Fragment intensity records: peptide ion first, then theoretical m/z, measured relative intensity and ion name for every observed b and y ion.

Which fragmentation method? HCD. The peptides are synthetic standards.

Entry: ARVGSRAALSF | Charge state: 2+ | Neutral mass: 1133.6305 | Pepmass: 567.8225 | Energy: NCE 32
mass/charge	Height [%]	annotation
166.09	40	y1
228.15	20	b2
253.12	80	y2
314.19	20	b6++
441.77	20	b9++
485.28	40	b10++
808.43	40	y8
907.50	100	y9

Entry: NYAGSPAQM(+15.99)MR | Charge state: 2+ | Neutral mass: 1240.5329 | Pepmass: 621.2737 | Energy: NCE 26
mass/charge	Height [%]	annotation
175.12	3	y1
278.11	74	b2
349.15	50	b3
375.18	17	y6++
406.17	7	b4
418.69	4	y7++
447.20	2	y8++
453.19	6	y3
482.72	8	y9++
493.20	13	b5
564.25	7	y10++
581.25	5	y4
652.29	4	y5
749.34	89	y6
836.38	21	y7
893.40	88	y8
964.43	100	y9

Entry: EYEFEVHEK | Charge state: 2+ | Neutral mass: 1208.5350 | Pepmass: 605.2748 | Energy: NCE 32
mass/charge	Height [%]	annotation
147.11	10	y1
276.16	24	y2
293.11	32	b2
394.70	17	y6++
413.21	86	y3
422.16	8	b3
459.22	5	y7++
512.28	58	y4
540.75	9	y8++
569.22	2	b4
641.33	68	y5
698.27	2	b5
788.39	100	y6
917.44	69	y7
934.39	1	b7
1063.44	2	b8
1080.50	5	y8

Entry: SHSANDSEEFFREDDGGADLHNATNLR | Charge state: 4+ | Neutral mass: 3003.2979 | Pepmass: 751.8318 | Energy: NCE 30
mass/charge	Height [%]	annotation
175.12	6	y1
225.10	100	b2
312.13	15	b3
383.17	4	b4
413.22	33	y7++
469.76	44	y8++
503.29	6	y4
527.28	4	y9++
574.33	17	y5
612.24	6	b6
619.82	19	y12++
677.33	6	y13++
688.37	56	y6
726.34	6	y19+++
772.98	4	b21+++
798.36	12	y21+++
799.36	4	y15++
811.00	6	b22+++
825.43	19	y7
836.71	6	y22+++
874.72	13	y23+++
883.85	6	b15++
898.40	27	y24+++
927.41	79	y25+++
1024.48	6	y18++
1033.90	35	b19++
1090.44	8	b20++
1197.04	2	y21++

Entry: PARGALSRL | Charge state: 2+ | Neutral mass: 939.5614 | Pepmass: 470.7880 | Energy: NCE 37
mass/charge	Height [%]	annotation
132.10	30	y1
169.10	40	b2
280.18	10	y5++
283.67	10	b6++
325.20	30	b3
375.24	20	y3
386.74	20	y7++
405.24	80	b8++
422.26	20	y8++
453.26	40	b5
488.32	10	y4
566.34	60	b6
616.38	100	y6
653.37	60	b7

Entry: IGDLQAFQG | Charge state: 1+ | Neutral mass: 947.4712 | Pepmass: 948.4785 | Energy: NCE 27
mass/charge	Height [%]	annotation
171.11	1	b2
204.10	17	y2
286.14	76	b3
351.17	18	y3
399.22	31	b4
422.20	12	y4
527.28	71	b5
550.26	24	y5
598.32	100	b6
663.35	7	y6
745.39	76	b7
835.39	2	y8
873.45	41	b8

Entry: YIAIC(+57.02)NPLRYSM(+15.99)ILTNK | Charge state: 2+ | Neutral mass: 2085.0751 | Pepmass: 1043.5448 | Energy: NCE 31
mass/charge	Height [%]	annotation
147.11	31	y1
261.16	74	y2
277.15	70	b2
348.19	100	b3
362.20	78	y3
461.28	9	b4
475.29	51	y4
551.30	9	b9++
588.37	12	y5
676.34	15	b11++
749.86	27	b12++
905.47	17	y15++
985.50	8	y8
1101.59	19	b9
1264.65	20	b10
1351.68	25	b11
1498.72	20	b12
1611.80	24	b13
1625.81	14	y13
1724.89	23	b14
1825.93	11	b15

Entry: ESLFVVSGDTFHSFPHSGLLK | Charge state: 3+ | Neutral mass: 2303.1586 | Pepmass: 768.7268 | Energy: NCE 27
mass/charge	Height [%]	annotation
147.11	12	y1
187.14	17	y3++
217.08	8	b2
330.17	16	b3
477.23	15	b4
576.30	8	b5
685.86	15	y12++
751.45	14	y7
771.89	37	y14++
815.40	83	y15++
864.94	100	y16++
914.47	76	y17++
985.55	8	y9
988.01	46	y18++
1044.55	7	y19++
1122.61	7	y10

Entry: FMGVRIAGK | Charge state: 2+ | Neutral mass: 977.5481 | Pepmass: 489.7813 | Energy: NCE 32
mass/charge	Height [%]	annotation
147.11	17	y1
204.13	8	y2
275.17	4	y3
279.12	8	b2
336.14	4	b3
350.73	5	y7++
388.26	1	y4
416.25	22	y8++
544.36	6	y5
591.31	4	b5
643.42	4	y6
700.45	100	y7
704.39	4	b6
775.43	6	b7
831.49	30	y8

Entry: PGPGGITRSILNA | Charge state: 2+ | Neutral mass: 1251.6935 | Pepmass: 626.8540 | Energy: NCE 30
mass/charge	Height [%]	annotation
155.08	67	b2
204.10	88	y2
309.16	10	b4
317.18	25	y3
366.18	16	b5
412.22	6	b9++
468.77	33	b10++
479.26	24	b6
549.82	18	y11++
580.31	8	b7
582.33	43	b12++
673.40	16	y6
736.41	10	b8
774.45	82	y7
823.44	12	b9
887.53	25	y8
936.53	65	b10
944.55	31	y9
1049.61	67	b11
1098.63	100	y11

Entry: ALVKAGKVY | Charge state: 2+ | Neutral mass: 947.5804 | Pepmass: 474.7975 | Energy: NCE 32
mass/charge	Height [%]	annotation
182.08	62	y1
185.13	100	b2
281.15	24	y2
284.20	15	b3
333.20	32	y6++
382.74	32	y7++
384.26	23	b8++
409.24	10	y3
412.29	7	b4
439.28	17	y8++
466.27	15	y4
483.33	24	b5
537.30	61	y5
540.35	14	b6
665.40	97	y6
668.45	33	b7
764.47	54	y7
767.51	16	b8
877.55	3	y8

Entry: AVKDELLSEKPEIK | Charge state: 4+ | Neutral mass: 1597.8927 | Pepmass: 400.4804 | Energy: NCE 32
mass/charge	Height [%]	annotation
147.11	53	y1
171.11	13	b2
243.65	4	y4++
260.20	75	y2
272.14	2	b5++
299.21	2	b3
307.70	7	y5++
315.19	7	y8+++
328.68	1	b6++
372.22	5	y6++
389.24	8	y3
414.23	19	b4
415.73	73	y7++
472.28	16	y8++
476.94	2	y12+++
486.29	100	y4
528.82	1	y9++
543.28	56	b5
614.39	39	y5
650.85	4	y11++
656.36	30	b6
714.90	2	y12++
743.43	12	y6
769.45	2	b7
830.46	28	y7
943.55	4	y8